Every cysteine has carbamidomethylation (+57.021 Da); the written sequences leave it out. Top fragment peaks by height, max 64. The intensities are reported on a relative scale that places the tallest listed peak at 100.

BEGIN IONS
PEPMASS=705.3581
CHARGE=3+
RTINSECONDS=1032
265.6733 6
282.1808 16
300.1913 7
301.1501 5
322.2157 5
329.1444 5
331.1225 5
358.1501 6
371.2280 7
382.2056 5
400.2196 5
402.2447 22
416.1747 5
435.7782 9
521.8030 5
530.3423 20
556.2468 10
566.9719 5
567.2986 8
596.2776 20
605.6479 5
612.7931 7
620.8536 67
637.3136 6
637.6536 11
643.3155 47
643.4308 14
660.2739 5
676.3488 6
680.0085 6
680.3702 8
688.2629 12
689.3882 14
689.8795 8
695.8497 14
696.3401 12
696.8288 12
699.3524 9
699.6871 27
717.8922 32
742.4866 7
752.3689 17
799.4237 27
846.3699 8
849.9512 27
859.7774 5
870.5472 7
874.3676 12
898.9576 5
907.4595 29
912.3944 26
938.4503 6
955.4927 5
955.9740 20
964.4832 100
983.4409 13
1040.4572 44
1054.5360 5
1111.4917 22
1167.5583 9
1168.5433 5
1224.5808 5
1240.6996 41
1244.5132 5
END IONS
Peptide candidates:
#1 SVNDTYGHPTGDQVLKGVAR	99%
Mods: none | Chemical formula: C90H144N28O31 | Matched intensity: 60% | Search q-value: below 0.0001 | Order taken from the database: P9-T10, G11-D12, G17-R20
Ions assigned:
964.4832 y18++
620.8536 y12++
1240.6996 y12
717.8922 y14++
907.4595 y17++
849.9512 y16++
699.6871 precursor-NH3+++
799.4237 y15++
402.2447 y4
955.9740 y18-NH3++
530.3423 y5
643.4308 y6
689.3882 y13++
874.3676 b8
556.2468 b11-H2O++
699.3524 precursor-H2O+++
435.7782 y8++
680.3702 y13-H2O++
846.3699 a8
742.4866 y7
870.5472 y8
358.1501 int YGH
676.3488 y19+++
265.6733 y5++
416.1747 b4
898.9576 y17-NH3++
329.1444 int VND
301.1501 b3
331.1225 int NDT
322.2157 y6++
1244.5132 b12
521.8030 y10++
Further peaks fit a co-eluting peptide: VSLAGACGVGGYGSR, charge 2, m/z 705.84; its peaks: b3 300.1913, b4 371.2280, y6 596.2776, y8 752.3689, y9 912.3944, y10 983.4409, y11 1040.4572, y12 1111.4917, y13 1224.5808

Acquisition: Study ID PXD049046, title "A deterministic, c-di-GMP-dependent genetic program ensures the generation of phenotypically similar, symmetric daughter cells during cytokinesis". The analysed material came from Myxococcus xanthus. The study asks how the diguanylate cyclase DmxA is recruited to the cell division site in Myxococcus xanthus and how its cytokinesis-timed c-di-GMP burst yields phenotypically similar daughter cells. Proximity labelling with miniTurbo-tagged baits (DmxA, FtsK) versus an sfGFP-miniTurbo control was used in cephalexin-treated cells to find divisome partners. The sample: material: cells; treatment: biotin 100 µM and cephalexin 35 µg/ml; time: 4 h; medium: 1% CTT liquid medium; extract: streptavidin enrichment of biotinylated proteins, on-bead tryptic digest. Enzymatic digestion was performed using trypsin. Tandem mass spectra were obtained on Orbitrap Exploris 480 by means of HCD fragmentation.